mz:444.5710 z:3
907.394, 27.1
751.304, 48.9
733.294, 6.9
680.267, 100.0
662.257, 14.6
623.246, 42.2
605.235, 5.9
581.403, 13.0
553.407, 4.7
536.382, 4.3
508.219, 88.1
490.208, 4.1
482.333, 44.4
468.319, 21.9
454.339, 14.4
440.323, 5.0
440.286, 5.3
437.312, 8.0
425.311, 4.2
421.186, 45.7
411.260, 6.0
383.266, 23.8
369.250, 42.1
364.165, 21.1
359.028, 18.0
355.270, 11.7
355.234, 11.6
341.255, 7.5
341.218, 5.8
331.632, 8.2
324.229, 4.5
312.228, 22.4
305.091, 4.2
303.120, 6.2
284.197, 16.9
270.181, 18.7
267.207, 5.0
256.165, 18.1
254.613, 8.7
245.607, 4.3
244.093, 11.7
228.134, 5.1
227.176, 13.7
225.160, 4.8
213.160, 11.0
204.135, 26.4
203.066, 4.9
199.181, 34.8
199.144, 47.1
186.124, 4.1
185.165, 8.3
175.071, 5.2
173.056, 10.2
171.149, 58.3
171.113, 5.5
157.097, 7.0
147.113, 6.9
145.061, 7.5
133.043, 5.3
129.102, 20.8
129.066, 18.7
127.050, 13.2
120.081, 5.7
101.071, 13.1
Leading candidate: VVLIGVAGDSGC(cam)GK (99%)
Mods: carbamidomethylation on C12 | Calculated monoisotopic mass: 1330.6915 Da | Cleavages seen: 12 of 13 | Protein: Phosphoribulokinase (prk, P37101) | Protein positions: 8-21 | Organism: Synechocystis sp. | Neutral mass: 1330.691 Da | Stretches of unproven order: none
Marked peaks:
ion	m/z
y1	147.113
y2	204.135
y3	364.165
y4	421.186
y5	508.219
y5^2	254.613
y6	623.246
y7	680.267
y8	751.304
y10	907.394
b2	199.144
b3	312.228
b4	425.311
b5	482.333
b6	581.403
y1-18	129.102
y2-18	186.124
y5-18	490.208
y5-18^2	245.607
y6-18	605.235
y6-18^2	303.120
y7-18	662.257
y7-18^2	331.632
y8-18	733.294
a2	171.149
a5	454.339
a6	553.407
AG-28 internal	101.071
SG-18 internal	127.050
AG internal	129.066
SG internal	145.061
GV internal	157.097
IG internal	171.113
GD internal	173.056
DS-28 internal	175.071
VL-28 internal	185.165
LI-28 internal	199.181
DS internal	203.066
VL internal	213.160
LI internal	227.176
GVA internal	228.134
AGD internal	244.093
IGV internal	270.181
LIG internal	284.197
SGC(cam) internal	305.091
IGVA internal	341.218
VLIG internal	383.266
imm. C(cam)	133.043

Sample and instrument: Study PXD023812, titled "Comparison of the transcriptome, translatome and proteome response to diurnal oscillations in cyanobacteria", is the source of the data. Sample organism: Synechocystis sp. PCC 6803 substr. GT-I. The sample was digested using trypsin. Measured on Q Exactive HF (HCD).